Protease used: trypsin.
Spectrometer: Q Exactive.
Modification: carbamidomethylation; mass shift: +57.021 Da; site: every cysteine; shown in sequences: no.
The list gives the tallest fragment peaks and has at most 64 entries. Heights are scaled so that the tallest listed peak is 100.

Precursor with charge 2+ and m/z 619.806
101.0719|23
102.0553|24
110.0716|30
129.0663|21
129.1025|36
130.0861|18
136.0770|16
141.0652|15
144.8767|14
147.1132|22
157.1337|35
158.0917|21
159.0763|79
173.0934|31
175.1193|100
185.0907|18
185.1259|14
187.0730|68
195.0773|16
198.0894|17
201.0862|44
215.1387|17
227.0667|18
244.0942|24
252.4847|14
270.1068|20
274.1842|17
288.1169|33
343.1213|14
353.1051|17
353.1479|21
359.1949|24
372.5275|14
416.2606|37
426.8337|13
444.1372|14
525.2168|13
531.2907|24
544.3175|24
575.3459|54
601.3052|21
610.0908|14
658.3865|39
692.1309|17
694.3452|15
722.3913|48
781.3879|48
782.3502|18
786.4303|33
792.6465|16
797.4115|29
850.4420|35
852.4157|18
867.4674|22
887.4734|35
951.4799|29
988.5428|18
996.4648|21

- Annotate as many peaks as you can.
  175.1193 → y1 +R
274.1842 → y2 +V
575.3459 → y5 +STL
722.3913 → y6 +M[+15.9949]
850.4420 → y7 +Q
951.4799 → y8 +T
187.0730 → b2 +DA
288.1169 → b3 +T
158.0917 → y1-NH3
658.3865 → y6-CH4SO
988.5428 → y9-CH4SO
270.1068 → b3-H2O
159.0763 → a2
101.0719 → imm Q

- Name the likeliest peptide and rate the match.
  DATTQM[+15.9949]STLVR
Probability correct: 99%
Another precursor seems to contribute: QDGSASYDAAVR (2+), giving y4 416.2606, y6 694.3452, y8 852.4157, y10 996.4648